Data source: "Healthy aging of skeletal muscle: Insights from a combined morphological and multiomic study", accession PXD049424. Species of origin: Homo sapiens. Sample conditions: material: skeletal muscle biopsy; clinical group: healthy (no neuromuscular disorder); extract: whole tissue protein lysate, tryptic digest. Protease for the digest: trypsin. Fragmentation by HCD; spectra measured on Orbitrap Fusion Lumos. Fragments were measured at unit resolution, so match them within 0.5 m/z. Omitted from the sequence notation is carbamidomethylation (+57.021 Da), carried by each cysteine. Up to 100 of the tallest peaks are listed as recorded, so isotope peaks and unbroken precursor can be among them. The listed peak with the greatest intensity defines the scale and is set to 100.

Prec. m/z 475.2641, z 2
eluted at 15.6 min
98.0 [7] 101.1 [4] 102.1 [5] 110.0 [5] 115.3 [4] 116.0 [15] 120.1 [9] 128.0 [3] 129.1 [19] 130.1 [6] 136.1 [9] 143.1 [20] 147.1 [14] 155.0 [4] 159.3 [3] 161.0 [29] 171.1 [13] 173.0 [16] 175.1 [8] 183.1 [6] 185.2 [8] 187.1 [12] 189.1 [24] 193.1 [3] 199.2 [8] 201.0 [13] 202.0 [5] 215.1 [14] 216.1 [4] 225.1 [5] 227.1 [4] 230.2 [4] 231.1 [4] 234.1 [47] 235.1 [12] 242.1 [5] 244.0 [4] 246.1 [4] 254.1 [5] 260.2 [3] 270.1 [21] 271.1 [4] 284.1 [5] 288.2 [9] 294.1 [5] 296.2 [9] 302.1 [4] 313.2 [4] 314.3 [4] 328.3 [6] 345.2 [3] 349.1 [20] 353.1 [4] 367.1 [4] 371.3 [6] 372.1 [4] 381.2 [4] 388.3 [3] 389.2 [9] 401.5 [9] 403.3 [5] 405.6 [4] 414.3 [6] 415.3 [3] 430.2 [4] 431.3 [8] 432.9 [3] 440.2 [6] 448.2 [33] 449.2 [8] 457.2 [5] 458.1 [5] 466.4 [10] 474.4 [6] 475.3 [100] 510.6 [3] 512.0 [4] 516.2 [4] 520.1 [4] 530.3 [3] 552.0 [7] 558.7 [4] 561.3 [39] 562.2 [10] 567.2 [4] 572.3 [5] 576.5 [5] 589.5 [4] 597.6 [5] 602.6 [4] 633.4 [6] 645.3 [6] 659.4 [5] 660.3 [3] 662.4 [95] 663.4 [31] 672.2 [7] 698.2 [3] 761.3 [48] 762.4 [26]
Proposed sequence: STVTIVDSK
Match probability: 0.99
Runners-up: n/a
Modifications: none
Chemical formula: C40H72N10O16
Calculated monoisotopic mass: 948.5128 Da
Precursor error: +0.9 ppm
Explained intensity: 48%
Bond coverage: 7 of 8
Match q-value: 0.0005
From protein: Titin (TTN, Q8WZ42)
Location: 14673-14681
Protein's organism: Homo sapiens
Annotated peaks: 129.1 = y1-H2O | 147.1 = y1 | 161.0 = a2 | 171.1 = b2-H2O | 189.1 = b2 | 234.1 = y2 | 270.1 = b3-H2O | 288.2 = b3 | 349.1 = y3 | 389.2 = b4 | 430.2 = y4-H2O | 448.2 = y4 | 449.2 = y4+i | 466.4 = precursor-H2O(2+) | 561.3 = y5 | 562.2 = y5+i | 645.3 = y6-NH3 | 662.4 = y6 | 663.4 = y6+i | 761.3 = y7 | 762.4 = y7+i